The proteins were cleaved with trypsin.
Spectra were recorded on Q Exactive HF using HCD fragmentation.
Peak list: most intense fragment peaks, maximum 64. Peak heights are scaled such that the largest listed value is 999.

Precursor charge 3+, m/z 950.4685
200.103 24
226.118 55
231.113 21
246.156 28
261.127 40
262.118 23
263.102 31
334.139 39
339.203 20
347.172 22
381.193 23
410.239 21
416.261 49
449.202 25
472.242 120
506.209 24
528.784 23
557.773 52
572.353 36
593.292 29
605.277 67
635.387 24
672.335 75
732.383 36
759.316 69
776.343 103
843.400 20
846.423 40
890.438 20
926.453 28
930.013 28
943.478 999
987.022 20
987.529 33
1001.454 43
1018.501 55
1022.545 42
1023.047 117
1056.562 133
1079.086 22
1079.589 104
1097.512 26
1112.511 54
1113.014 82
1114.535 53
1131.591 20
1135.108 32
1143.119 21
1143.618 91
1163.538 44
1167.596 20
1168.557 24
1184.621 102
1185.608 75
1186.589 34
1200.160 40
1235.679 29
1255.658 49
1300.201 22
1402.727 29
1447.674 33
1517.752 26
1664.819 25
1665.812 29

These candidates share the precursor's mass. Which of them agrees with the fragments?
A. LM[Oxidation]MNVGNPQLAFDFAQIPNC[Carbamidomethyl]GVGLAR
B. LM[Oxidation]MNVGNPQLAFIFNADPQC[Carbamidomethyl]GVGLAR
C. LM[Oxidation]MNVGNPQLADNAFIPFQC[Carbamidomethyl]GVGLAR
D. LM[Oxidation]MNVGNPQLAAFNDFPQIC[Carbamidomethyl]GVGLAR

LM[Oxidation]MNVGNPQLAFDFAQIPNC[Carbamidomethyl]GVGLAR, candidate A.

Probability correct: 0.90
Alternative assignments: LMM[Oxidation]NVGNPQLAFDFAQIPNC[Carbamidomethyl]GVGLAR (prob. 0.10)
Labelled peaks for the leading candidate:
ion	m/z
internal AQ	200.103
internal PQ	226.118
y2	246.156
b2	261.127
internal FD	263.102
internal AFD	334.139
internal PQL	339.203
internal FAQ	347.172
internal PQLA	410.239
y4	416.261
y9++	472.242
b4	506.209
y10++	528.784
y6	572.353
b5	605.277
internal PQLAFD	672.335
y7	732.383
b7-NH3	759.316
b7	776.343
y8	846.423
y9-NH3	926.453
y9	943.478
b9	1001.454
y10	1056.562
b10-NH3	1097.512
b10	1114.535
y11-NH3	1167.596
b11-NH3	1168.557
y11	1184.621
y12	1255.658
y13	1402.727
b13	1447.674
y14	1517.752
y15	1664.819
y15 M+1	1665.812